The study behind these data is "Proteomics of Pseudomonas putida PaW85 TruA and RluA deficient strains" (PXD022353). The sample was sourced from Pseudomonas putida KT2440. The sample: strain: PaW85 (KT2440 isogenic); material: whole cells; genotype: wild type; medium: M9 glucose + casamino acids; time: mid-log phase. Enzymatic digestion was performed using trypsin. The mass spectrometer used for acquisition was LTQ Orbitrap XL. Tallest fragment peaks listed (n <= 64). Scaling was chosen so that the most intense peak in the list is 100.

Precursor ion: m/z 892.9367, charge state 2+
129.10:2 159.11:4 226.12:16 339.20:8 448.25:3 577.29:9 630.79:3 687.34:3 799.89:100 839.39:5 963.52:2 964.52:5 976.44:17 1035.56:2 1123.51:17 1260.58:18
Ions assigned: 448.25 -> y4; 577.29 -> y5 +E; 839.39 -> y7 +FD; 976.44 -> y8 +H; 1123.51 -> y9 +F; 1260.58 -> y10 +H; 630.79 -> y10²⁺; 687.34 -> y11²⁺ +L; 799.89 -> y13²⁺ +PQ; 159.11 -> a2; 226.12 -> internal PQ; 339.20 -> internal PQL
Proposed sequence: SVPQLHFHFDESVSR (near certain, 99%)
Modified residues: none; Molecular formula: C80H117N23O24; Monoisotopic mass: 1783.8642 Da; Error: -3.0 ppm; Intensity explained: 95%; Bonds covered: 8 of 14; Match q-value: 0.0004; From protein: Ribosome-binding factor A (rbfA, Q88DV8); Residues: 90-104; Organism: Pseudomonas putida; Order not shown by the fragments: S1-V2, P3-Q4, F9-D10, S12-R15